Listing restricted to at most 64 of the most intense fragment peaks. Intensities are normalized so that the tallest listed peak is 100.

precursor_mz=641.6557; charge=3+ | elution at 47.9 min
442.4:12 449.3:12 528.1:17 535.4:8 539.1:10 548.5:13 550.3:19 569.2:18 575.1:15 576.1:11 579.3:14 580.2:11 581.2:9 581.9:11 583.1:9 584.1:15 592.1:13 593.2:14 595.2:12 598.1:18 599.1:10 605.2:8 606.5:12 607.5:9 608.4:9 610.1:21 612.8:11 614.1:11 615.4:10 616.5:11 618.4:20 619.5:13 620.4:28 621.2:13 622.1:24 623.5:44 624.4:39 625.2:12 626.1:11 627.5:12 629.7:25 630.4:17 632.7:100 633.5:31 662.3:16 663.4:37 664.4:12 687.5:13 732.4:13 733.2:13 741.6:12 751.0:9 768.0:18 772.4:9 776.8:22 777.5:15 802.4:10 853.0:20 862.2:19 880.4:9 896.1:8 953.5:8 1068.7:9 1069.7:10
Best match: SLGLAGVM(+15.99)GGANSEITSNTK, probability 90%
Modified residues: oxidation on M8
Chemical formula: C78H135N23O31S
Calculated mass: 1921.9415 Da
Error: +2.0 ppm
Precursor neutral mass: 1921.945 Da
Labelled peaks: b5 442.4; y4 449.3; y5 550.3; y6 663.4; y6+i 664.4; b15^2 687.5; y15^2 741.6; b9 802.4; y18^2 862.2

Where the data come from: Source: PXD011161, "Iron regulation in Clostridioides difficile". The biological material was derived from Clostridioides difficile 050-P50-2011. Conditions of this sample: material: cells (cytoplasmic proteome); genotype: wild type; treatment: low iron; dose: 0.2 µM iron; time: exponential growth phase; medium: Clostridium difficile minimal medium (CDMM). The enzyme used for digestion was trypsin. MS2 spectra: CID, acquired on LTQ Orbitrap Elite. Fragments were measured at unit resolution, so match them within 0.5 m/z.